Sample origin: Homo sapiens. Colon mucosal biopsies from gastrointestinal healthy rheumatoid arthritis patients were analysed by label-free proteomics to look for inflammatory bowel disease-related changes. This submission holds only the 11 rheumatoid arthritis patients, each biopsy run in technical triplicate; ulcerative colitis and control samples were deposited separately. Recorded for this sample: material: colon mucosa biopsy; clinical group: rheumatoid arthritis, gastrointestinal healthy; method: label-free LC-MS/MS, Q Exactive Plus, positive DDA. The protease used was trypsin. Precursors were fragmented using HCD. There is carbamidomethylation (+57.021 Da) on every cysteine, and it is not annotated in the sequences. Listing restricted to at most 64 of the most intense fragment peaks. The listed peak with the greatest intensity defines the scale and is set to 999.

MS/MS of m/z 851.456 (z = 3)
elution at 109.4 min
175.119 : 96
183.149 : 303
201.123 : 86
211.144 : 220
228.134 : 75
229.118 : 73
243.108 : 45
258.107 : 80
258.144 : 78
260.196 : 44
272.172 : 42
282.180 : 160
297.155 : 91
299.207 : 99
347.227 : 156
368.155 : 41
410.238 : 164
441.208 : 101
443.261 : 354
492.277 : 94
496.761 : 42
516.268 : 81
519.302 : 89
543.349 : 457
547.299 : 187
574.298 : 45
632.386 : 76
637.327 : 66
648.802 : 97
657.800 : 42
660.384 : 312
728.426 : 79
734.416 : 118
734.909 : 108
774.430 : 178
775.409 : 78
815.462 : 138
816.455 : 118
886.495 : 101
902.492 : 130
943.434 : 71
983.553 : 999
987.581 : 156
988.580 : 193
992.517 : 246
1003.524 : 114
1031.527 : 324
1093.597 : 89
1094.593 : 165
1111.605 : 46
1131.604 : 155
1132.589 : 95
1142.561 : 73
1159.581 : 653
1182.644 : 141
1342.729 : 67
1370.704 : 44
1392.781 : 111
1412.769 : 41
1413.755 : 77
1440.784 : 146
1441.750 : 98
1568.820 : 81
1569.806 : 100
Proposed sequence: RYNILNQEQPLAQPASGQPVSLK at M+1
Reliability: 85%
Mods: none; Calculated mass: 2550.3554 Da; Share of listed intensity explained: 70%
Peaks accounted for: 183.149 [internal-PL-CO], 201.123 [internal-SL], 211.144 [internal-PL], 228.134 [internal-NI], 243.108 [internal-NQ], 258.107 [internal-QE], 260.196 [y2], 282.180 [internal-PLA], 297.155 [internal-AQP], 347.227 [y3], 410.238 [internal-QPLA], 441.208 [internal-PASGQ], 492.277 [y10^2], 516.268 [b8^2], 519.302 [a4], 543.349 [y5], 547.299 [b4], 632.386 [a5], 660.384 [b5], 728.426 [y7], 774.430 [b6], 815.462 [y8], 816.455 [y16-H2O^2], 886.495 [y9], 902.492 [b7], 983.553 [y10], 1031.527 [b8], 1093.597 [y11-H2O], 1094.593 [y11-NH3], 1111.605 [y11], 1142.561 [b9-NH3], 1159.581 [b9], 1182.644 [y12], 1392.781 [y14], 1412.769 [a12], 1440.784 [b12], 1568.820 [b13]